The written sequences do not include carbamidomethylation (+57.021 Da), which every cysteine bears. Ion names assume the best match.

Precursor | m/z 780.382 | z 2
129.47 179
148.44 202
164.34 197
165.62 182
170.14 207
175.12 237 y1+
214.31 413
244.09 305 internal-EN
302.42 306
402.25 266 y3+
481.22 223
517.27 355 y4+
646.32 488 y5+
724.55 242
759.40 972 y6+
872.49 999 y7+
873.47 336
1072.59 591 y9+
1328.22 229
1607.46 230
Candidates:
1) DENESLLLEDNIR (confident)
Chemical formula: C64H106N18O27 | Monoisotopic mass: 1558.7475 Da | Matched intensity: 59% | Bonds covered: 7 of 12 | Protein match: Ceruloplasmin (CP, P00450) | Position in protein: 586-598 | Neutral mass: 1558.749 Da | Termini: one end was not made by the enzyme | Order not fixed by the main ion series: D1-E4, S5-L6, N11-I12

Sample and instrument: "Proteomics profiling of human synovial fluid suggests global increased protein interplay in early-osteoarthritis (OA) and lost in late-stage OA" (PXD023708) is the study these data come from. The sample derives from Homo sapiens. Sample details: material: synovial fluid; clinical group: knee osteoarthritis. The sample was digested using trypsin. Measured on Q Exactive HF-X (HCD).